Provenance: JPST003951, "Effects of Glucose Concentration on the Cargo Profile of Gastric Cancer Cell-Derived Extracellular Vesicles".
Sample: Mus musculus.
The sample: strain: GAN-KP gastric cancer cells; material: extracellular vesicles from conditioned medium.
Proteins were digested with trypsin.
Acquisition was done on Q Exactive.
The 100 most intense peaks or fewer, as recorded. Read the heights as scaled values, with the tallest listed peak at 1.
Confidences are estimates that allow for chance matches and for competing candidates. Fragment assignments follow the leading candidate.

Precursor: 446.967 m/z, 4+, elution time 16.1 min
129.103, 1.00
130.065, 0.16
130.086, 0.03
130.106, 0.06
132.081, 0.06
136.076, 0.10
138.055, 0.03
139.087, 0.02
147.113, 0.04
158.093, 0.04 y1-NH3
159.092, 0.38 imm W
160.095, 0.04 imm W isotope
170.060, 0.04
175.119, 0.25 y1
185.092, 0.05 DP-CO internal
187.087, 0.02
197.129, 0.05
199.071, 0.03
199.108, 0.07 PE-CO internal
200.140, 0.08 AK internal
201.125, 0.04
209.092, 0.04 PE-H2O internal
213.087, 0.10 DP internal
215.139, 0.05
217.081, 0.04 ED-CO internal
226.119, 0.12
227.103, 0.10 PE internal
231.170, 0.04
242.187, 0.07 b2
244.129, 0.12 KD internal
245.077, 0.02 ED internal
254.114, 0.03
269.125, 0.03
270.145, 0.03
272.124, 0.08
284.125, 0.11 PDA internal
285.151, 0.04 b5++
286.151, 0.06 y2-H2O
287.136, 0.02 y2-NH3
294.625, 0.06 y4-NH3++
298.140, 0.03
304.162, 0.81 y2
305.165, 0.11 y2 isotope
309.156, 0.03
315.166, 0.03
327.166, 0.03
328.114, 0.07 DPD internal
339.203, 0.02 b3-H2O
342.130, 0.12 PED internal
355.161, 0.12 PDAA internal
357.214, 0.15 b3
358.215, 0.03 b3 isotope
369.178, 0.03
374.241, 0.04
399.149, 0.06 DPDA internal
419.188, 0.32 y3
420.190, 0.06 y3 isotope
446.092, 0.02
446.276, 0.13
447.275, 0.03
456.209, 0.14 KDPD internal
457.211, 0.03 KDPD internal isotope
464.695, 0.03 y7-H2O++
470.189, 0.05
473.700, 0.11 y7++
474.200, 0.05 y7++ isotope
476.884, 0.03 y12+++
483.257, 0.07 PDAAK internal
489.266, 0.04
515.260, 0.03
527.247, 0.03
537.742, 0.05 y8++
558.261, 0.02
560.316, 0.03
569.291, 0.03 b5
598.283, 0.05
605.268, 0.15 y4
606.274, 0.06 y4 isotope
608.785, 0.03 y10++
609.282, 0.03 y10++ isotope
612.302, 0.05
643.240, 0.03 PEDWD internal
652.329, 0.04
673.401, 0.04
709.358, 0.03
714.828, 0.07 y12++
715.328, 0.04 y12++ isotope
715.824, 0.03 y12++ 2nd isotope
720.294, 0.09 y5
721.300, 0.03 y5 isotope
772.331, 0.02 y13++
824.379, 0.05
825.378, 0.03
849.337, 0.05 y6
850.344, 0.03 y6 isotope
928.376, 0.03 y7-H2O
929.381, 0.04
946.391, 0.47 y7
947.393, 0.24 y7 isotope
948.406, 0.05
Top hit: IKDPDAAKPEDWDER (99%)
Modified residues: none
Elemental formula: C77H117N21O28
Cleavages seen: 11 of 14
Source protein: Calreticulin (Calr, P14211)